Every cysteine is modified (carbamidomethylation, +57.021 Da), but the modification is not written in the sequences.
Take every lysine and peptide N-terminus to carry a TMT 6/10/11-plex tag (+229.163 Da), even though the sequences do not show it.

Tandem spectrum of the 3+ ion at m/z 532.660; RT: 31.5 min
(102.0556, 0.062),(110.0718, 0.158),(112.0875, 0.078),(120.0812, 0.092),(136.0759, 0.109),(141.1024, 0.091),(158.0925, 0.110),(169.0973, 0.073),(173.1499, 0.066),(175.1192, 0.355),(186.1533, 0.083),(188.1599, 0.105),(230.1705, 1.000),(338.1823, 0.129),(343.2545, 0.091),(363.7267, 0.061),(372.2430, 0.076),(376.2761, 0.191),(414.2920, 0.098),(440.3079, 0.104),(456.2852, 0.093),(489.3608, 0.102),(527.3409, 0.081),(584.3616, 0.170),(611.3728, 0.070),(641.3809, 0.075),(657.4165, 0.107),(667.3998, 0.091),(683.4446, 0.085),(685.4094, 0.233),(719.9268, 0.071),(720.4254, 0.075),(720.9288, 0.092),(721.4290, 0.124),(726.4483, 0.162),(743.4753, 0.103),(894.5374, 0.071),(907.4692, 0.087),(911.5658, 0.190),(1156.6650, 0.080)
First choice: PLSGTPAPNKR, probability 0.99
PTMs: only the fixed ones
Molecular formula: C65[13C]8H124N18[15N]2O19
Monoisotopic mass: 1594.9561 Da
Matched intensity: 60%
Bond coverage: 6 of 10
Protein's organism: Mus musculus
Order not shown by the fragments: P1-L2, P6-A7, P8-K10
Interpreted peaks:
* 112.0875 = immonium R-NH3
* 158.0925 = y1-NH3
* 175.1192 = y1
* 230.1705 = intact tag
* 363.7267 = y4-NH3 2+
* 372.2430 = y4 2+
* 440.3079 = b2
* 456.2852 = y6 2+
* 527.3409 = b3
* 584.3616 = b4
* 657.4165 = a5
* 667.3998 = b5-H2O
* 685.4094 = b5
* 726.4483 = y4-NH3
* 743.4753 = y4
* 894.5374 = y6-NH3
* 911.5658 = y6
* 1156.6650 = y9

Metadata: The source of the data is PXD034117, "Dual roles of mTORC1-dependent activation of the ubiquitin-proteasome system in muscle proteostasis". Sample from Mus musculus. Conditions of this sample: material: skeletal muscle. The protease used was trypsin. The data come from Q Exactive HF.